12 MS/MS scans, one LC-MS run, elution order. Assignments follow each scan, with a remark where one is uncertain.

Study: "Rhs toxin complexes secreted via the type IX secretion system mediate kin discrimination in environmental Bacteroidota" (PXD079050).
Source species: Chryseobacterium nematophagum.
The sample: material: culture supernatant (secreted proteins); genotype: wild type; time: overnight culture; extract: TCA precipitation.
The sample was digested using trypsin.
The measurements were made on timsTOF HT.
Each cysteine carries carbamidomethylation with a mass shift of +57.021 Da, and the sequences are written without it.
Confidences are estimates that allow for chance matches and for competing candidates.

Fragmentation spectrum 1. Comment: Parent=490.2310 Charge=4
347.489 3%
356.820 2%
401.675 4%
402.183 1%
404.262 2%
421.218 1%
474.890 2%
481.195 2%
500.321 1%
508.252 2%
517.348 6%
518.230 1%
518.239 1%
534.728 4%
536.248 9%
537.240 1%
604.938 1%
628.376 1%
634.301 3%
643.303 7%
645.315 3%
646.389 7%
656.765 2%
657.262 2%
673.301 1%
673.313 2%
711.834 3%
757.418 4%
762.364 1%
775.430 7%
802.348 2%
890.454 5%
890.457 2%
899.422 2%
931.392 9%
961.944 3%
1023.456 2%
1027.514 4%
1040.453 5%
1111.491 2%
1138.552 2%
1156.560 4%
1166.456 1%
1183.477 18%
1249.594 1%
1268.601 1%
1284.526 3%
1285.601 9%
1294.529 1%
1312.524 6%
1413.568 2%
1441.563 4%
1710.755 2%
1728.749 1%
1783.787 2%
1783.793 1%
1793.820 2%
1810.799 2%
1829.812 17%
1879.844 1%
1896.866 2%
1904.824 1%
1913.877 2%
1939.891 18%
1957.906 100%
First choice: REYSHEEHDEEIRTK, 99%
Chemical formula: C81H124N26O31
Theoretical neutral mass: 1956.8926 Da
Precursor error: +1.2 ppm
Assignments:
b8^3 356.820
b6^2 401.675
y3 404.262
a3 421.218
y11^3 474.890
b11^3 481.195
y4-NH3 500.321
a4 508.252
y4 517.348
b4-H2O 518.239
b8^2 534.728
b4 536.248
y5-H2O 628.376
y10-H2O^2 634.301
y10^2 643.303
a5 645.315
y5 646.389
b10^2 656.765
b10^2 isotope 657.262
b5 673.301
y11^2 711.834
y6-H2O 757.418
y6 775.430
b6 802.348
y7 890.457
b7 931.392
y8 1027.514
y9-H2O 1138.552
y9 1156.560
b9-NH3 1166.456
b9 1183.477
a10 1284.526
y10 1285.601
b10 1312.524
a11 1413.568
b11 1441.563
b13 1710.755
y14-H2O 1783.787
parent 1957.906

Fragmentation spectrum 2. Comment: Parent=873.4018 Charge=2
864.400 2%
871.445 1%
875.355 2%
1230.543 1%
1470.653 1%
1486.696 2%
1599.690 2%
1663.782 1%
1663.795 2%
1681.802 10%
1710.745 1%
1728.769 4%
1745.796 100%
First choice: MQQKEDDHLAQM(+15.99)QK, 90%
Chemical formula: C70H116N22O26S2
Theoretical neutral mass: 1744.7873 Da
Precursor error: +1.0 ppm
Assignments:
parent-H2O^2 864.400
y7 871.445
b7 875.355
y10 1230.543
y12 1486.696
b13 1599.690
parent 1745.796

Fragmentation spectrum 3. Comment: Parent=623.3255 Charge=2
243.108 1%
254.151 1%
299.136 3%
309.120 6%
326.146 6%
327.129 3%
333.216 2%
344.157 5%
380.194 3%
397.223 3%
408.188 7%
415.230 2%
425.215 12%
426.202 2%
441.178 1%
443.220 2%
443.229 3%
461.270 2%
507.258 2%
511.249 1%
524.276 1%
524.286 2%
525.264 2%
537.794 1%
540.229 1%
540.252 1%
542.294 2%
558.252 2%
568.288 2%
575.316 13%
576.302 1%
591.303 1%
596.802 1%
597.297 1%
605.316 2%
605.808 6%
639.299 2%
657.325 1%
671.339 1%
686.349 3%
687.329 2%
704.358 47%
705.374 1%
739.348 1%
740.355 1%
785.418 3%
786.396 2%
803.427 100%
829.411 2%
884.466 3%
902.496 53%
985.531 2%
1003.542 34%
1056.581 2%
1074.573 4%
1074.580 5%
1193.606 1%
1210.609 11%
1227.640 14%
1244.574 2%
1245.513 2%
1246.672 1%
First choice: GNATVVENQSVK, 99%
Chemical formula: C51H88N16O20
Theoretical neutral mass: 1244.6361 Da
Precursor error: +0.3 ppm
Assignments:
b3 243.108
b4-H2O 326.146
b4-NH3 327.129
y3 333.216
b4 344.157
a5 415.230
b5-H2O 425.215
b5-NH3 426.202
b5 443.229
y4 461.270
b6-H2O 524.286
b6-NH3 525.264
y10^2 537.794
b6 542.294
y5 575.316
b7 671.339
y6-H2O 686.349
y6-NH3 687.329
y6 704.358
y7-H2O 785.418
y7-NH3 786.396
y7 803.427
y8 902.496
y9-H2O 985.531
y9 1003.542
y10 1074.580

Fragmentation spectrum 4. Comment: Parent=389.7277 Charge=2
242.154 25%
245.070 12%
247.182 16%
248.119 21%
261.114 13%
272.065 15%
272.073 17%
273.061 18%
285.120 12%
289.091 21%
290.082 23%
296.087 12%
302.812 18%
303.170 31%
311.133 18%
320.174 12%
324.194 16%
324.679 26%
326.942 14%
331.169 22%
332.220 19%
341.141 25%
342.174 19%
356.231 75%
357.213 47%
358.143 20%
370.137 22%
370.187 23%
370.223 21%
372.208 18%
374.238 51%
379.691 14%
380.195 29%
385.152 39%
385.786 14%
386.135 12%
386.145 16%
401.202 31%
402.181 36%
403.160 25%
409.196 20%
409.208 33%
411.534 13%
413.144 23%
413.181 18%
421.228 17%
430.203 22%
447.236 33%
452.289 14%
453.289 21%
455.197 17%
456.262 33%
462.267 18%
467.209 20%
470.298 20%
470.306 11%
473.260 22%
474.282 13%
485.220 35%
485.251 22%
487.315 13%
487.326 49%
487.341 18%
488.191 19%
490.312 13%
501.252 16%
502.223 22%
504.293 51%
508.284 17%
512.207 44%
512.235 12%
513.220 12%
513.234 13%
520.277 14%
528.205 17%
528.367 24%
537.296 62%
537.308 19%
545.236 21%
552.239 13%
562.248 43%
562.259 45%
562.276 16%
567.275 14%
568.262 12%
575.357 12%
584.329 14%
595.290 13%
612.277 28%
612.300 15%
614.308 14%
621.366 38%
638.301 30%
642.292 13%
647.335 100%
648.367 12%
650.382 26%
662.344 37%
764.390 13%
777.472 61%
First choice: AGKIDFK, 60%
Assignments:
y3 409.208
y5 650.382

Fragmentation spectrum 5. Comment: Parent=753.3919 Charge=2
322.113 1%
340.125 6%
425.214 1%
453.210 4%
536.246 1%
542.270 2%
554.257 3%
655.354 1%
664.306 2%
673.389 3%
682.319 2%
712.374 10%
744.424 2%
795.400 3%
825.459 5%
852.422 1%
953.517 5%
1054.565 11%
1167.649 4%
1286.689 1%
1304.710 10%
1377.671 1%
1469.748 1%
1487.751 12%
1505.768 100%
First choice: KSTFTMYDLSGKK, 60%
Assignments:
y12 1377.671
parent 1505.768

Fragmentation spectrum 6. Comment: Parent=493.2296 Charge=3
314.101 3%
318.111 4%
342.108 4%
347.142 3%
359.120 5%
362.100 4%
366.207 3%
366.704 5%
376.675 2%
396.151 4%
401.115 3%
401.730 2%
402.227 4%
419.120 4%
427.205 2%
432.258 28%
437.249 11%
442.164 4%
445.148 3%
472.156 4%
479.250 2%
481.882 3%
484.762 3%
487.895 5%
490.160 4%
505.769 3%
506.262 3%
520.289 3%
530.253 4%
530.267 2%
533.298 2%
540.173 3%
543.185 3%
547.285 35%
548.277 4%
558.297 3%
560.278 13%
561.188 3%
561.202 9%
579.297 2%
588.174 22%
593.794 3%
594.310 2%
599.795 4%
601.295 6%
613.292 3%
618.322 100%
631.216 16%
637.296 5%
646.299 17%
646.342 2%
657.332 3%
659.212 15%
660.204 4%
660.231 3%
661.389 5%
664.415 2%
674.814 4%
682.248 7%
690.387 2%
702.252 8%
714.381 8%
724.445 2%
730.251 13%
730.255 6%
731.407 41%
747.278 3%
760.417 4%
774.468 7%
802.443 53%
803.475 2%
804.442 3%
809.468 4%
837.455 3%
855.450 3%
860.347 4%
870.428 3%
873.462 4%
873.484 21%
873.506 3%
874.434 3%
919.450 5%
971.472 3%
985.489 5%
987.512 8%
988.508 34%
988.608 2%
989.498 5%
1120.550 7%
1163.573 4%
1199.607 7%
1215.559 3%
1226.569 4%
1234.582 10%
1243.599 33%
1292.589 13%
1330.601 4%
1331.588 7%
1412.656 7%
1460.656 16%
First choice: WGDMDAALADKER, 99%
Chemical formula: C62H96N18O22S
Theoretical neutral mass: 1476.6667 Da
Precursor error: +0.2 ppm
Assignments:
MDA internal 318.111
DMD internal 362.100
y6^2 366.207
y7^2 401.730
y3 432.258
y8^2 437.249
y4-NH3 530.253
y4 547.285
y10^2 560.278
y5-NH3 601.295
y5 618.322
y12-H2O^2 637.296
y12^2 646.299
y6-NH3 714.381
y6 731.407
b7 747.278
y7 802.443
y8 873.484
y9 988.508
y11 1234.582

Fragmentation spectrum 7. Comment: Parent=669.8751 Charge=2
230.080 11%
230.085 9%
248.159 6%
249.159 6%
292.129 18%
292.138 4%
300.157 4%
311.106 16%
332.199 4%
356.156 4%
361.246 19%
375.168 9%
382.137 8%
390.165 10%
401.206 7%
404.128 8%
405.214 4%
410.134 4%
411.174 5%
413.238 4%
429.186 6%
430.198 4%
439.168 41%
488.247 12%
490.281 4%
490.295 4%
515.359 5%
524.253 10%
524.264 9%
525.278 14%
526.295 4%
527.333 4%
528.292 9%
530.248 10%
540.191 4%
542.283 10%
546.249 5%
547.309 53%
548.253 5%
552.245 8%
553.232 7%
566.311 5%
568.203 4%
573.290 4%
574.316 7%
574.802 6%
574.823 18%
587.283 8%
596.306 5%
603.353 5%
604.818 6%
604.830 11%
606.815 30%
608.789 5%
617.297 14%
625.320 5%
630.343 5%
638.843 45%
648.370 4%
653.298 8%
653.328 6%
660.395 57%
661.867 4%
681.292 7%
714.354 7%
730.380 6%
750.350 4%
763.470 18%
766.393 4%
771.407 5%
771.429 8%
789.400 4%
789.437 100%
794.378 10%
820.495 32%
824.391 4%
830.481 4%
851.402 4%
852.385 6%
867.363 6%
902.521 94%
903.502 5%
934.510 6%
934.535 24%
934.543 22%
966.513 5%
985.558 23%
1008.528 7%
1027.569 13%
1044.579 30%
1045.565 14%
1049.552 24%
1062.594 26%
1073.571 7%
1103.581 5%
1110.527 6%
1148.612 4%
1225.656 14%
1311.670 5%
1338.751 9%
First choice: IYQNGTFIALAK, 99%
Chemical formula: C63H99N15O17
Theoretical neutral mass: 1337.7343 Da
Precursor error: +1.0 ppm
Assignments:
a2 249.159
b3 405.214
y5 515.359
y11-NH3^2 604.818
y7 763.470
y8 820.495
b7 824.391
y9 934.535
y10-H2O 1044.579
y10-NH3 1045.565
y10 1062.594
b10-H2O 1103.581
y11 1225.656
Likely also present: GAYM(+15.99)IEIGEITK (2+), giving y2 248.159, b3 292.129, y3 361.246, b4 439.168, y5 547.309, b5 552.245, y6 660.395, b6 681.292, y7 789.437, b7 794.378, b8 851.402, y8 902.521, y9 1049.552

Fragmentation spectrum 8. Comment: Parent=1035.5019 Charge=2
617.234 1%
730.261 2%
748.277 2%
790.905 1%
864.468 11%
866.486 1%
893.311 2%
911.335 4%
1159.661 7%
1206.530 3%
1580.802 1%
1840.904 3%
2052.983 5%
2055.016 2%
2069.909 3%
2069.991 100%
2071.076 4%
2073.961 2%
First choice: NDWGGSMYPVVPGHEIVGR, 90%
Chemical formula: C92H136N26O27S
Theoretical neutral mass: 2068.9789 Da
Precursor error: +5.0 ppm
Assignments:
b6 617.234
b7-H2O 730.261
b7 748.277
y15-NH3^2 790.905
y8 864.468
b8 911.335
y11 1159.661
b11 1206.530
y15-NH3 1580.802
y17 1840.904
parent 2069.991

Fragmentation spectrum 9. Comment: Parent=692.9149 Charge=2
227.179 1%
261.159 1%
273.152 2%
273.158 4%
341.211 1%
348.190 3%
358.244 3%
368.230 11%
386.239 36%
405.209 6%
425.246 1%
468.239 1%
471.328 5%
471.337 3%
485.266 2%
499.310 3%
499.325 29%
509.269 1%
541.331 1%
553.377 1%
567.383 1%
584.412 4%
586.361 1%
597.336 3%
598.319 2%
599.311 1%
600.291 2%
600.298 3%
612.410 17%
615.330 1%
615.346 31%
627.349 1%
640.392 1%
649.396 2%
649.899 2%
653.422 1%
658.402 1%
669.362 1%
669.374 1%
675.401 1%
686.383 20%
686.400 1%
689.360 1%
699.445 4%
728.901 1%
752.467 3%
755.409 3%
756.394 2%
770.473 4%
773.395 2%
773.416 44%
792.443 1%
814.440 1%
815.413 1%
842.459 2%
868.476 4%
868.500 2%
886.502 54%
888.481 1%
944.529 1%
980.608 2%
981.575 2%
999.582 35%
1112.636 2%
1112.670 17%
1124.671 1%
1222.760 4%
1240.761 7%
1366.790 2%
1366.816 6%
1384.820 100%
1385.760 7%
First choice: SLGKILNTIQQVA, 90%
Chemical formula: C61H109N17O19
Theoretical neutral mass: 1383.8086 Da
Precursor error: +4.8 ppm
Assignments:
a4 358.244
b4-H2O 368.230
b4 386.239
a5 471.328
b5 499.325
a6 584.412
b6 612.410
y12-H2O^2 640.392
y12^2 649.396
y12^2 isotope 649.899
y7-H2O 755.409
y7-NH3 756.394
y7 773.416
y8 886.502
y9-H2O 981.575
y9 999.582
parent 1384.820

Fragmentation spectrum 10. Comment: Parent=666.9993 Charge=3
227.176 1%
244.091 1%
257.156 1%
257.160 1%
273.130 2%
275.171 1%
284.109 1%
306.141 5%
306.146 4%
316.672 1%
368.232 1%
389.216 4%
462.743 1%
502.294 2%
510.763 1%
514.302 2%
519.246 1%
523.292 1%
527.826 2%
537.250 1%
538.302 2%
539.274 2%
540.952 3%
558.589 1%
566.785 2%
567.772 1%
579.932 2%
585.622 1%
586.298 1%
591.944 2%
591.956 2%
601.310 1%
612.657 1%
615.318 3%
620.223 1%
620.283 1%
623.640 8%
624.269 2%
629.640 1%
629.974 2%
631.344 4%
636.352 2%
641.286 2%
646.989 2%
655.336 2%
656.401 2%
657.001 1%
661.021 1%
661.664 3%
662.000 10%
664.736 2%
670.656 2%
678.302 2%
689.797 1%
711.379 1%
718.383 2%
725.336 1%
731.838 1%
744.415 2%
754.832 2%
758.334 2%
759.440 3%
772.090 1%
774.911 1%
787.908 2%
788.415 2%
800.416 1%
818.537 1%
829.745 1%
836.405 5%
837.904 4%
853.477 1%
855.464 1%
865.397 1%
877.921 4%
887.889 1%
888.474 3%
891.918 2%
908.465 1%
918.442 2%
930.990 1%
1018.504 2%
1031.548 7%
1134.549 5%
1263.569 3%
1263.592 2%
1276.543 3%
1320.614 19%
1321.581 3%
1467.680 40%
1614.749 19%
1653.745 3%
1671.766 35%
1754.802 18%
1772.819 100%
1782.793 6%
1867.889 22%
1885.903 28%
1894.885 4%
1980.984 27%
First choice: ILTGFFGEDMEKEINQK, 99%
Chemical formula: C89H139N21O29S
Theoretical neutral mass: 1997.9768 Da
Precursor error: -0.4 ppm
Assignments:
b2 227.176
y2-H2O 257.160
y2 275.171
TGF internal 306.146
y3 389.216
y4 502.294
b5-H2O 514.302
y9^2 567.772
y5 631.344
y12-H2O^2 725.336
y6 759.440
y7 888.474
b16-NH3^2 918.442
y9 1134.549
y10 1263.592
y11 1320.614
y12 1467.680
y13 1614.749
y14-H2O 1653.745
y14 1671.766
y15-H2O 1754.802
y15 1772.819
y16-H2O 1867.889
y16 1885.903

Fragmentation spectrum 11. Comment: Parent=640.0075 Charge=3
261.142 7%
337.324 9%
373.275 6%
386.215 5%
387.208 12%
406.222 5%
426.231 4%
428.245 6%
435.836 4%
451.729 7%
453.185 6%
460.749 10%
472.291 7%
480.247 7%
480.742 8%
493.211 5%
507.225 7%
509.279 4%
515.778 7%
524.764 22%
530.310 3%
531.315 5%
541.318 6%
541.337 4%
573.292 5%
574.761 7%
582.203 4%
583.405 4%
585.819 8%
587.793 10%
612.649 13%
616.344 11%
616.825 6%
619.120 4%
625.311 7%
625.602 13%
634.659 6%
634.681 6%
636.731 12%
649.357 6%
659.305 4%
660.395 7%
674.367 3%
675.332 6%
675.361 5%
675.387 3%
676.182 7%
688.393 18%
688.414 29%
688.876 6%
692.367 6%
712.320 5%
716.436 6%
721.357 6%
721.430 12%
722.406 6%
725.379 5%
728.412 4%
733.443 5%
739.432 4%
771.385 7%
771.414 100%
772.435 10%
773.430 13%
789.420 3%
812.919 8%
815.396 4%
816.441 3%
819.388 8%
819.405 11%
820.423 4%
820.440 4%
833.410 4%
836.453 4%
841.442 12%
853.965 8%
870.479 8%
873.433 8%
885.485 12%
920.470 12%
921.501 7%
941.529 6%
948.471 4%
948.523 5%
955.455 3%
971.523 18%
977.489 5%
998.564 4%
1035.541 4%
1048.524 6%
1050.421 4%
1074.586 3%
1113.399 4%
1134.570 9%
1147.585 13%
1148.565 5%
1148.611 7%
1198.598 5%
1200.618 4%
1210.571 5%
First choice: RMEVGFVTGAVPVDWVR, 90%
Chemical formula: C87H136N24O23S
Theoretical neutral mass: 1916.9931 Da
Precursor error: +3.9 ppm
Assignments:
y6^2 386.215
b8-H2O^2 451.729
b9-H2O^2 480.247
b9-NH3^2 480.742
b10^2 524.764
b5 573.292
y5 674.367
b14-NH3^2 721.357
y6 771.414
b7 819.405
y7 870.479
b8 920.470
y8 941.529
b9 977.489
b10 1048.524
b11 1147.585

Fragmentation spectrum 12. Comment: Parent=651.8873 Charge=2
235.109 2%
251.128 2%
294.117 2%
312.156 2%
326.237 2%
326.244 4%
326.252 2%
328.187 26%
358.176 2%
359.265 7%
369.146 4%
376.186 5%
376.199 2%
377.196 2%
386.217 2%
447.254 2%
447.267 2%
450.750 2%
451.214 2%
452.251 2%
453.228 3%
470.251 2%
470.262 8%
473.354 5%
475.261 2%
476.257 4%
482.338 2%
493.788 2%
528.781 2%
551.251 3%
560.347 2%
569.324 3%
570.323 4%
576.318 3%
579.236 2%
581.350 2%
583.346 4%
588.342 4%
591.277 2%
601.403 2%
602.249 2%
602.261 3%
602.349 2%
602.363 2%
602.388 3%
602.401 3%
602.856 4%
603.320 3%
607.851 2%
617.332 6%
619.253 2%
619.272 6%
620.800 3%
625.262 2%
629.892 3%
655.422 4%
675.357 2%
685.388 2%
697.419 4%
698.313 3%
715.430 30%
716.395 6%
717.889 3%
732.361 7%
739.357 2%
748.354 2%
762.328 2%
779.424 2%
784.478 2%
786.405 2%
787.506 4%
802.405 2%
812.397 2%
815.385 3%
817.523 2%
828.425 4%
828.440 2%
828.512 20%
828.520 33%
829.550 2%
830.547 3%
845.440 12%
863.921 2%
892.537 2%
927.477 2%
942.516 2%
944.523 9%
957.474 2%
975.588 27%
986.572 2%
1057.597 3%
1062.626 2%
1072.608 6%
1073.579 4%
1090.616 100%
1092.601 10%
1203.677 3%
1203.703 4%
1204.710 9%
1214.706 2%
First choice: VLDFLNELLVK, 99%
Chemical formula: C62H103N13O17
Theoretical neutral mass: 1301.7595 Da
Precursor error: +0.4 ppm
Assignments:
LLV internal 326.244
b3 328.187
y3 359.265
LDF internal 376.186
LNEL internal 470.262
b4 475.261
a5 560.347
b5-H2O 570.323
b5 588.342
y5 601.403
y10^2 602.349
y6-H2O 697.419
y6 715.430
y7 828.520
b8-NH3 927.477
b8 944.523
y8 975.588
b9 1057.597
y9-H2O 1072.608
y9-NH3 1073.579
y9 1090.616
y10 1203.703